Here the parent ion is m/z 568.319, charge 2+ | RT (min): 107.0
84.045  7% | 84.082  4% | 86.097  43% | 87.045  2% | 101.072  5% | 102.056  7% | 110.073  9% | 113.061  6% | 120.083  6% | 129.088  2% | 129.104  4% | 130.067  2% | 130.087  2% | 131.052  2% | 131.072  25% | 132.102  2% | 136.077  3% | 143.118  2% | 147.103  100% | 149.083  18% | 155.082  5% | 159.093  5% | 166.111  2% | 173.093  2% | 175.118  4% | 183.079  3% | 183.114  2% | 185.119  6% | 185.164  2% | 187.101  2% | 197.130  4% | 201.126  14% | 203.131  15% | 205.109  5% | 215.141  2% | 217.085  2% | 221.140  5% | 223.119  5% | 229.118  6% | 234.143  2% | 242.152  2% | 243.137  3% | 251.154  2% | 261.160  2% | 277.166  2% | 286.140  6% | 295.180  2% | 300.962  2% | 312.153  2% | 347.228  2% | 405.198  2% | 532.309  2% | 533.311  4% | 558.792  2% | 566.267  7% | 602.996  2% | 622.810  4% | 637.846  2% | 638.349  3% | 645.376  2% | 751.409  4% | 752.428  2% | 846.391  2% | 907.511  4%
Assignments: imm(K-NH3) (84.082), imm(L/I) (86.097), imm(F) (120.083), y1-NH3 (130.087), imm(W) (159.093), a2 (201.126), b2 (229.118), y2 (234.143), b3 (286.140), y3 (347.228), y4 (533.311), y6 (751.409), y8 (907.511)
Possible identities:
  DLGVAFWISK | moderate, 75%
  other | very low, 25%
Observed mass: 1134.623 Da

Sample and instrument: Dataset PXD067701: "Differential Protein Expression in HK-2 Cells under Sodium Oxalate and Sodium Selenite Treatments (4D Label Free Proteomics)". The sample derives from Homo sapiens. Conditions of this sample: strain: HK-2; material: cells. Digestion enzyme: trypsin. Mass spectrometer: Q Exactive. Fragmentation method: HCD.